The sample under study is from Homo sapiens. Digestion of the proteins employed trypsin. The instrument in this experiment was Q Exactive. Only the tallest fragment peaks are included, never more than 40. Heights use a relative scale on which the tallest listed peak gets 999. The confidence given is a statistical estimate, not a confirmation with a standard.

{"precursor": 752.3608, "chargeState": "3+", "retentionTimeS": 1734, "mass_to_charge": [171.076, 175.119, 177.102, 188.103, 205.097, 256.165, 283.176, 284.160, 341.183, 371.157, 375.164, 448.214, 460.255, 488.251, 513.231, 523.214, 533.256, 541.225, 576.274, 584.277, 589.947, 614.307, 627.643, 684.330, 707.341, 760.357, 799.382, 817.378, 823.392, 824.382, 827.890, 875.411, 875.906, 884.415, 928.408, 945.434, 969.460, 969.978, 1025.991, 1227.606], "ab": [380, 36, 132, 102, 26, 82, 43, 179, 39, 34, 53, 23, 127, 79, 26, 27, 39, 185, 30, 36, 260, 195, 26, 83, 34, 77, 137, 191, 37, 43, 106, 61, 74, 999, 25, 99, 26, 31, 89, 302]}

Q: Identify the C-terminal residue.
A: R, arginine.

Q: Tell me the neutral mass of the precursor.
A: (m/z − 1.00728) × 3 = 2254.061 Da.

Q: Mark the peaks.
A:
171.076	int(P[+15.9949]G)
175.119	y1
177.102	a2
205.097	b2
283.176	int(PGK)
284.160	int(P[+15.9949]GL)
341.183	int(GLP[+15.9949]G)
371.157	int(PSGE)
375.164	b4
448.214	y4
460.255	a5
488.251	b5
541.225	int(P[+15.9949]GPSGE)
576.274	y6
614.307	y13(2+)
684.330	y22(3+)
707.341	y15(2+)
760.357	y8
799.382	y17(2+)
817.378	y9
827.890	y18(2+)
875.411	y19-18(2+)
875.906	y19-17(2+)
884.415	y19(2+)
928.408	y10-17
945.434	y10
969.460	y21(2+)
1025.991	y22(2+)
1227.606	y13

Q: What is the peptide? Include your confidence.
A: GFP[+15.9949]GLP[+15.9949]GPSGEPGKQGPSGASGER [90%]